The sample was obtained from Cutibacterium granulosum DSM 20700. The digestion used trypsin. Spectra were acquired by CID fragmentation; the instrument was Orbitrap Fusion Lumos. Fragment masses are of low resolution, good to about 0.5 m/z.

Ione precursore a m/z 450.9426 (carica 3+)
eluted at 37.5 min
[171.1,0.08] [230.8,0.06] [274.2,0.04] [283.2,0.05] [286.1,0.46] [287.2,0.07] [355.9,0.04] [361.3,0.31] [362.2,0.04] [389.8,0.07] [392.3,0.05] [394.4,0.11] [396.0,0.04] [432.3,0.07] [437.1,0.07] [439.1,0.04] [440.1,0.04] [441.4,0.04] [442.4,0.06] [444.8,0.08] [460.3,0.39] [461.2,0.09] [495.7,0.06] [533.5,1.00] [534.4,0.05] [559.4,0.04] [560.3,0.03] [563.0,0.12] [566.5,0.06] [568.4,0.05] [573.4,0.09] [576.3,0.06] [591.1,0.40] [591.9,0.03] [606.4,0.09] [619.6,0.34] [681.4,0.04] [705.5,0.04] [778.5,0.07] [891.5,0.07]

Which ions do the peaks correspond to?
b2 (171.1) | y4 2+ (230.8) | y2 (274.2) | b3 (286.1) | y3 (361.3) | y3 isotope (362.2) | b8 2+ (389.8) | y7 2+ (392.3) | y11 3+ (394.4) | y4-H2O (442.4) | y4 (460.3) | y4 isotope (461.2) | y10 2+ (533.5) | b6 (568.4) | y5 (573.4) | y11 2+ (591.1) | y12 2+ (619.6) | b8 (778.5) | b9 (891.5)

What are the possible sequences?
1. LGDPGKPLLVSVR 0.99

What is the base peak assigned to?
Identity of m/z 533.5: y10 2+ - the last 10 residues (PGKPLLVSVR), charge 2+.

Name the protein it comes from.
Pyruvate, phosphate dikinase (L860_06330, A0A9X5LTI5), residues 81 to 93; the same sequence is also encoded elsewhere (other genes: 1).

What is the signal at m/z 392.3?
Assignment for m/z 392.3: y7 2+, i.e. the last 7 residues (PLLVSVR), charge 2+.

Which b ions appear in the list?
b2, b3, b6, b8 and b9.